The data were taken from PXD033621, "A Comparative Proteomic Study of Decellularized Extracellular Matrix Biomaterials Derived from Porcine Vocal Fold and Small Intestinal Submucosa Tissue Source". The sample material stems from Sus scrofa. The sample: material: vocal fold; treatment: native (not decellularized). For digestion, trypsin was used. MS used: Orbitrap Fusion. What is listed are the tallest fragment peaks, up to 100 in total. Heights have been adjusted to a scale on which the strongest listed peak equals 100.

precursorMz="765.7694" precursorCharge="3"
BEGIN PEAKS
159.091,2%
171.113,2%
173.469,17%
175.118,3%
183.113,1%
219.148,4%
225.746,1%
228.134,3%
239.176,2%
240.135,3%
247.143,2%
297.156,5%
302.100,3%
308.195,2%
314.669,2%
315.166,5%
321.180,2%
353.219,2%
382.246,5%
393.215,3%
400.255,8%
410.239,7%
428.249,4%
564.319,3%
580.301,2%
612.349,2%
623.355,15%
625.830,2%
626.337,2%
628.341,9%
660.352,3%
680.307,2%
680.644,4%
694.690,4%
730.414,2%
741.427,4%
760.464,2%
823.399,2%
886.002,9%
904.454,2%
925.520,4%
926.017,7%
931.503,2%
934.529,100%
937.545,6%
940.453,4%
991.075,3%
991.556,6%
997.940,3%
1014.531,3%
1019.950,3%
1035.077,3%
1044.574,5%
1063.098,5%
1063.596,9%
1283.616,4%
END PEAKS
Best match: GLGSLPPLRPQQNPVLPVAGER, probability 90%
Modifications: none; Theoretical neutral mass: 2294.2859 Da; Precursor error: +0.2 ppm; Intensity explained: 60%; Backbone bonds with an ion: 9 of 21; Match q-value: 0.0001; Protein: Methionine--tRNA ligase, cytoplasmic (MARS1, A0A8D1RRY4); Position in protein: 292-313; Taxon: Sus scrofa; Neutral mass: 2294.286 Da; Residues the ladder does not order: G1-L2, P7-N13, P14-V15, P17-E21
Fragment ions:
171.113  b2
175.118  y1
228.134  b3
297.156  b4-H2O
308.195  int. LPP
315.166  b4
400.255  a5
410.239  b5-H2O
428.249  b5
628.341  y6
741.427  y7
886.002  y16++
925.520  y17-H2O++
926.017  y17-NH3++
934.529  y17++
937.545  y9
991.075  y18++
1063.098  y20++
1063.596  y20++ isotope